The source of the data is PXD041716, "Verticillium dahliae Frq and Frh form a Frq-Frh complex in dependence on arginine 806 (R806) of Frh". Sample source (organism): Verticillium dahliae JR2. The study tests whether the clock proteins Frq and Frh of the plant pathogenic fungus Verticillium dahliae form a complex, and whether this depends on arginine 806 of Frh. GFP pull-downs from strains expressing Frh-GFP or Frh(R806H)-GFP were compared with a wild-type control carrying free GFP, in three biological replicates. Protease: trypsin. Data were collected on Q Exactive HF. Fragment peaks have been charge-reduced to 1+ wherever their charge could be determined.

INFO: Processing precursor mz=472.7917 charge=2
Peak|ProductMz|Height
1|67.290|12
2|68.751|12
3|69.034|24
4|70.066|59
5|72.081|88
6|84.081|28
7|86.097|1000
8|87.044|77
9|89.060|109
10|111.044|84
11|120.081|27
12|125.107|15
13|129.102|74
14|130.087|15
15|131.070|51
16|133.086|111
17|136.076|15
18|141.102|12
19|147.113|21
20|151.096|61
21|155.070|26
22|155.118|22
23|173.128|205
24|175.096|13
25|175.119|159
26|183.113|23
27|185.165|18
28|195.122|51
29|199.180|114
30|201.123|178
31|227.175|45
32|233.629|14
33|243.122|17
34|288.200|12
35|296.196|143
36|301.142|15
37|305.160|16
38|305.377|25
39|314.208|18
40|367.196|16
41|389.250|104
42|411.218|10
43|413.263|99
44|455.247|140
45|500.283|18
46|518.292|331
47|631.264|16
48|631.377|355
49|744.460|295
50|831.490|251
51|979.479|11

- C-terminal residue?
  Arginine, written R.

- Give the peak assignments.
  175.119 = y1 +R; 288.200 = y2 +L; 389.250 = y3 +T; 518.292 = y4 +E; 631.377 = y5 +I; 744.460 = y6 +L; 831.490 = y7 +S; 201.123 = b2 +LS; 314.208 = b3 +L; 500.283 = y4-H2O; 183.113 = b2-H2O; 296.196 = b3-H2O; 173.128 = a2; 199.180 = int LI-CO; 227.175 = int LI; 86.097 = immonium L/I

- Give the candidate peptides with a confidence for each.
  * LSLIETLR | 0.99